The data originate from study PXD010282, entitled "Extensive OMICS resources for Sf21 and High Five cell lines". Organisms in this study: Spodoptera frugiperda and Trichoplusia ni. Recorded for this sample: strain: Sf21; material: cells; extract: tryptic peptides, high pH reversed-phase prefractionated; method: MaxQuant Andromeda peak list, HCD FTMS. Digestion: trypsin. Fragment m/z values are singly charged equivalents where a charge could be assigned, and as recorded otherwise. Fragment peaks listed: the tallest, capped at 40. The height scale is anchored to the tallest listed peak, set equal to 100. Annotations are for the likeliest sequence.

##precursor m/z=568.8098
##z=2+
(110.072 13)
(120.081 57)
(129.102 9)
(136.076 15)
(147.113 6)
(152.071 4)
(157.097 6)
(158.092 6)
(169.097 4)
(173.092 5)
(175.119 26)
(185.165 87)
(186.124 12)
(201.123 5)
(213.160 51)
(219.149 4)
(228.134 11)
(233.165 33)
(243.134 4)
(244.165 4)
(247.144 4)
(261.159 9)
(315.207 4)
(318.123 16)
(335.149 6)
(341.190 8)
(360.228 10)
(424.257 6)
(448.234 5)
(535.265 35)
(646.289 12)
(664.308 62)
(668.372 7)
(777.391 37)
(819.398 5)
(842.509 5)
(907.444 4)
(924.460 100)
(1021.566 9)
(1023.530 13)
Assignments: 120.081: imm. F, 158.092: y1-NH3, 175.119: y1, 185.165: a2, 201.123: int. SI, 213.160: b2, 219.149: int. VF-CO, 233.165: int. FI-CO, 243.134: int. IE, 247.144: int. VF, 261.159: int. FI, 318.123: y2-NH3, 335.149: y2, 360.228: b3, 448.234: y3, 535.265: y4, 664.308: y5, 777.391: y6, 924.460: y7, 1023.530: y8
Matches: {"IVFIESIC(cam)R": "99%"}
Formula: C51H85N13O14S
Calculated mass: 1135.6060 Da
Precursor error: -0.8 ppm
Backbone bonds with an ion: 8 of 8
Neutral mass: 1135.605 Da
Residues whose order the peaks leave open: none